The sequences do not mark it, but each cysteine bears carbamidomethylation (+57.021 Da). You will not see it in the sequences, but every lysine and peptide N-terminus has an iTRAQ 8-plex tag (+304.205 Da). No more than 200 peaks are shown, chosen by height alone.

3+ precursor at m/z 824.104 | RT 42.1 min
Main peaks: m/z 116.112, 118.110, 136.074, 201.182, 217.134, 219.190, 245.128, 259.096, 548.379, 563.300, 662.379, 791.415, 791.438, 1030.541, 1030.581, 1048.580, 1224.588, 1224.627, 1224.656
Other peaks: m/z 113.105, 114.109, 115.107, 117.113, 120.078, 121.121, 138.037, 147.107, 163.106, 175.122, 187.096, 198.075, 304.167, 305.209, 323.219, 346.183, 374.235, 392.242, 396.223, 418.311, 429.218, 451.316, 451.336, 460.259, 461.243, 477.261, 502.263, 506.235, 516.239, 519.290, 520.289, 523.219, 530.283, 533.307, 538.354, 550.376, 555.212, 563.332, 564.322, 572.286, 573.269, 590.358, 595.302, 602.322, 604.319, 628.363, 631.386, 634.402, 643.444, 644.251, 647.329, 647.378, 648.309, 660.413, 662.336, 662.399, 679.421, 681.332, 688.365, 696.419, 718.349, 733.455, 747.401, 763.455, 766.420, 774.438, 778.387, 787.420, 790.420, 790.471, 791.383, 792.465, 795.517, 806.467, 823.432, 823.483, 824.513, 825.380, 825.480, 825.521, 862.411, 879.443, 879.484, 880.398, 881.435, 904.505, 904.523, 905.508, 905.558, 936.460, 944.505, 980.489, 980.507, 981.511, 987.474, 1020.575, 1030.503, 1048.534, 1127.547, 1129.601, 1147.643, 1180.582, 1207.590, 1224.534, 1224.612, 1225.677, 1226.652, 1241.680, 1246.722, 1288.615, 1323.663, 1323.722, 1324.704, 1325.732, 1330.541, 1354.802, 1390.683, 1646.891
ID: SGGGVELGSVVPFTTMQSAVSR
Conf.: confident
Other possibilities: nothing close
Molecular formula: C99[13C]7H176N29[15N]O35S
Calculated mass: 2469.2840 Da
Bonds covered: 13 of 21
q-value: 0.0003
Protein's organism: Arachis hypogaea
Order taken from the database: G8-V10, M16-Q17, S18-S21
Ion assignments: y1 at 175.122; y5 at 519.290; y7 at 778.387; y8 at 879.443; y9 at 980.489; y10 at 1127.547; y11 at 1224.612; y12 at 1323.663; y12^2 at 662.336; b1 at 392.242; b4 at 563.300; b5 at 662.379; b6 at 791.415; b7 at 904.505; b10 at 1147.643; y2-NH3 at 245.128; y5-NH3 at 502.263; y8-NH3 at 862.411; y11-NH3 at 1207.590; b9-H2O at 1030.541; b10-H2O at 1129.601; b12-H2O at 1325.732; tag reporter at 113.105; tag reporter at 114.109; tag reporter at 115.107; tag reporter at 116.112; tag reporter at 117.113; tag reporter at 118.110; tag reporter at 121.121; y5+i at 520.289; b7+i at 905.508

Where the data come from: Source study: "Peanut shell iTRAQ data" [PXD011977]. The sample analysed here came from Arachis hypogaea. Sample conditions: run type: fraction series; material: shell; extract: high-pH reversed-phase peptide fraction; itraq channels: mixed treatment conditions. Proteins were proteolysed with trypsin. The data come from TripleTOF 5600.